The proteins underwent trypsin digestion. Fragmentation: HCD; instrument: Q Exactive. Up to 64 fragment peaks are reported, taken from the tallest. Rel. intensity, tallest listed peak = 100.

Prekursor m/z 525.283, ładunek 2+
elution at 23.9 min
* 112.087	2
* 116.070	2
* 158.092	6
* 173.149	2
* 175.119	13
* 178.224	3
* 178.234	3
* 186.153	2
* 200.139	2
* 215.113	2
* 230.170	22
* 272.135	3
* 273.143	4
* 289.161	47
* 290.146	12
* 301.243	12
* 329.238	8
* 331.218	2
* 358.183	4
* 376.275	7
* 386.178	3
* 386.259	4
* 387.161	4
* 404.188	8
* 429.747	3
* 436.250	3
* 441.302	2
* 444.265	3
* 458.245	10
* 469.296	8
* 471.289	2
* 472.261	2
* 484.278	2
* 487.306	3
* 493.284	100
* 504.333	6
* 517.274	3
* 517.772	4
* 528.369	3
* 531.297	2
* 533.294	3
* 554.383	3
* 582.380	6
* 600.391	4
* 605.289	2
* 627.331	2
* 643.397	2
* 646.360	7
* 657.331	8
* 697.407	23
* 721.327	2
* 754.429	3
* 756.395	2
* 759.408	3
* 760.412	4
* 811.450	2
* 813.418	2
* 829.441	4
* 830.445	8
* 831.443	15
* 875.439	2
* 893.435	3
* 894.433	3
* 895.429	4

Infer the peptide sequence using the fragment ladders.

The 2+ precursor at m/z 525.283 corresponds to a neutral mass of 1048.551 Da.

y ladder, starting at 19.018 for water plus a proton, read from the C-terminus:
y1 175.119: +156.101 = R
y 289.161: +114.042 = maybe N, or G + G
y 404.188: +115.027 = maybe D
y 517.274: +113.086 = L/I
y 721.327: +204.053 = perhaps G + M(+15.99) (order unknown)
Spacing between the final y ion and MH+: 328.23 = V with the terminal +229.16

b ladder as read from the N-terminus, with a proton (1.007) as the base:
b1 329.238: +328.231 = V with the terminal +229.16
b2 386.259: +57.021 = G
b3 533.294: +147.035 = M(+15.99)
b 875.439: +342.145 = an unresolved gap
Step from the final b ion to the whole peptide (MH+ - H2O): 156.11 = R

Reading, N- to C-terminus: [TMT6plex]-VGM[Oxidation]L[115.027 Da][114.042 Da]R (unresolved stretches are given as masses). L stands for leucine or isoleucine, which have the same mass.

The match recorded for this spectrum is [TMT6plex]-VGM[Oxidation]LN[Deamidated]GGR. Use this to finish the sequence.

115.027 Da is N[Deamidated], whose residues add up to 115.027.
114.042 Da is GG, whose residues add up to 114.043.
Its calculated mass is 1048.554 Da, and the precursor gives 1048.551.

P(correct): 98%
Peak assignments: imm R-NH3 at 112.087, y1-NH3 at 158.092, y1 at 175.119, y2-NH3 at 215.113, cleaved tag at 230.170, y3-NH3 at 272.135, y3 at 289.161, a1 at 301.243, b1 at 329.238, y4-H2O at 386.178, b2 at 386.259, y4-NH3 at 387.161, y4 at 404.188, b3-CH4SO at 469.296, precursor-CH4SO++ at 493.284, y5 at 517.274, b3 at 533.294, b4-CH4SO at 582.380, y7-CH4SO at 657.331, b5-CH4SO at 697.407, y7 at 721.327, b6-CH4SO at 754.429, b7-CH4SO at 811.450, b7 at 875.439